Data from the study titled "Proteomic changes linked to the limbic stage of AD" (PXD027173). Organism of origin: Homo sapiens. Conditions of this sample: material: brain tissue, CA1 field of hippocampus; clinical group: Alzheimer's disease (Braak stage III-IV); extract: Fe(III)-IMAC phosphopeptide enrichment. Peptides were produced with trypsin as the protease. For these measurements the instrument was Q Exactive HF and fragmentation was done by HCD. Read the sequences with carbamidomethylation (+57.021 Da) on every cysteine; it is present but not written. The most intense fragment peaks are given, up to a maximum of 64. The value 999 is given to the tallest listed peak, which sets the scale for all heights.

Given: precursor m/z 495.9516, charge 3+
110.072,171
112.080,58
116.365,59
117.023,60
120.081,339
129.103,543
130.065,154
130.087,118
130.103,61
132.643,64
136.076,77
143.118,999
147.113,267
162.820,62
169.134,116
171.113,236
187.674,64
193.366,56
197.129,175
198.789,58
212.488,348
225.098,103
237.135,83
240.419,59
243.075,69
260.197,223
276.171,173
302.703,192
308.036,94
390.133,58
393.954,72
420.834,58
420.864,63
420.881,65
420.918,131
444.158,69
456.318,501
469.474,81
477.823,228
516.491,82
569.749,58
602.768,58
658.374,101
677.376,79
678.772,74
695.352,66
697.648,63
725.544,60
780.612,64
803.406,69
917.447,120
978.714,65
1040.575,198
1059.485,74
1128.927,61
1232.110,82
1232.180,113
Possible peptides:
1. AVFKGGQDNIPVLK: very high
Modifications: none; Monoisotopic mass: 1484.8351 Da; Precursor error: -1.4 ppm; Protein match: Sodium/potassium-transporting ATPase subunit alpha-3 (ATP1A3, P13637); Protein's organism: Homo sapiens
Peaks accounted for: 120.081 -> imm F, 129.103 -> y1-H2O+, 130.087 -> y1-NH3+, 143.118 -> a2+, 147.113 -> y1+, 169.134 -> internal PV-CO, 171.113 -> b2+, 197.129 -> internal PV, 260.197 -> y2+, 276.171 -> internal FK, 456.318 -> y4+, 658.374 -> y12++, 803.406 -> b8+, 917.447 -> b9+, 1040.575 -> y10+